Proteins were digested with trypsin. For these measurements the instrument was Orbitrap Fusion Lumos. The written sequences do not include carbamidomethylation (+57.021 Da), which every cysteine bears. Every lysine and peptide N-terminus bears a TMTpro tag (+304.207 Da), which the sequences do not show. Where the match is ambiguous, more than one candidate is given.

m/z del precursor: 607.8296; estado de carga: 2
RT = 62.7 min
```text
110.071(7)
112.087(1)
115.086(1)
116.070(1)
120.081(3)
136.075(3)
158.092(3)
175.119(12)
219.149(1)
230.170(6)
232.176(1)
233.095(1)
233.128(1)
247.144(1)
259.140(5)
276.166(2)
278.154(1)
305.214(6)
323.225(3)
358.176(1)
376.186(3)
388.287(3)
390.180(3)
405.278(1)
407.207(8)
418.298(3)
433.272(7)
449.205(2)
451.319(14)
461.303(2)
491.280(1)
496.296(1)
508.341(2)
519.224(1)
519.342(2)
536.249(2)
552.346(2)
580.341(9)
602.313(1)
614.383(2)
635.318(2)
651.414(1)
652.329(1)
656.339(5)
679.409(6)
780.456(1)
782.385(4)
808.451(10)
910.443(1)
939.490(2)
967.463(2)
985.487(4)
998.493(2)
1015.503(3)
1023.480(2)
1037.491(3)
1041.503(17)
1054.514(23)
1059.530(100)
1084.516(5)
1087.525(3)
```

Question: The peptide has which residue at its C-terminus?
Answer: Arginine, written R.

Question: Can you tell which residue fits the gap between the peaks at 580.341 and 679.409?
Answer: The gap comes to 99.068. The residue that fits is valine (V), residue mass 99.068.

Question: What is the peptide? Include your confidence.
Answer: {"QFVEMTR": "confident"}

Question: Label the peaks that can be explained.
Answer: imm. R-NH3 112.09, imm. F 120.08, y1-NH3 158.09, y1 175.12, y2-NH3 259.14, y2 276.17, cleaved tag 305.21, int FVE-H2O 358.18, int FVE 376.19, y3-NH3 390.18, a1 405.28, y3 407.21, b1 433.27, y4-NH3 519.22, y4 536.25, a2 552.35, b2 580.34, y5 635.32, a3 651.41, b3 679.41, a4 780.46, y6 782.39, b4 808.45, b5 939.49

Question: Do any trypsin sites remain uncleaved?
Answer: No site was missed.

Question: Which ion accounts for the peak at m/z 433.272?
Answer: Ion: b1. m/z: 433.272. Corresponds to the first residue (Q), charge 1+.

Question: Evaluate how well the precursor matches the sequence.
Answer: Calculated m/z 607.8298 implies an error of -0.3 ppm.